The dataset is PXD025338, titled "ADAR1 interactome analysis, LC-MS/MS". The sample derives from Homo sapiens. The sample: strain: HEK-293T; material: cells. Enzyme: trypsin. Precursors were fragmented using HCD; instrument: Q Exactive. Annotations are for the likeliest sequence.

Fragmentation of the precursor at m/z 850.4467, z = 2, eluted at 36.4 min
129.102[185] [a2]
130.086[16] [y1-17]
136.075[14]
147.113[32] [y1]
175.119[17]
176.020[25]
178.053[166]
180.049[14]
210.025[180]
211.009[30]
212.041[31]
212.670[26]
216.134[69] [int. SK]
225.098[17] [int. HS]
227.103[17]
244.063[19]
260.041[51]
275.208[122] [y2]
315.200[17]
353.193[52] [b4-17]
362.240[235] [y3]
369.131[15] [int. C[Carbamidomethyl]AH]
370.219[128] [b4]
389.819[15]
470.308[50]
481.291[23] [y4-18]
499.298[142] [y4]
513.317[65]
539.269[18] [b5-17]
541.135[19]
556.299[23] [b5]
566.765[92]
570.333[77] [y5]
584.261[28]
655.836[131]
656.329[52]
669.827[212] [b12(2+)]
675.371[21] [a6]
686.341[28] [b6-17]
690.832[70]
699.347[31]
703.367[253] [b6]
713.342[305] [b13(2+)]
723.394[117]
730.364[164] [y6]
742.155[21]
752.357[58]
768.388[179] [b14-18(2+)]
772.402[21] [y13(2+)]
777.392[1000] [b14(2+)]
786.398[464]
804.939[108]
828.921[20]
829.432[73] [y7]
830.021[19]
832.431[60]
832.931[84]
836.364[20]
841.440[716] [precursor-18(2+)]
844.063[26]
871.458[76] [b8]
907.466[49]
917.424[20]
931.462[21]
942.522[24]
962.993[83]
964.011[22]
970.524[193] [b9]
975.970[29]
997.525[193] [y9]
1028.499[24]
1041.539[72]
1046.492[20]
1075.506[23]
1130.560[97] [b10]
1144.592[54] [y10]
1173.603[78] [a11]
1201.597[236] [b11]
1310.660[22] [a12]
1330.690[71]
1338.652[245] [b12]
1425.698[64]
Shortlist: {"VGGRWFPAVC[Carbamidomethyl]AHSKK": "99%"}
Intensity explained: 67%
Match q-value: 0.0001
Protein match: Double-stranded RNA-specific adenosine deaminase (ADAR, P55265)
Protein positions: 764-778
Residues whose order the peaks leave open: V1-G2, G3-R4, P7-A8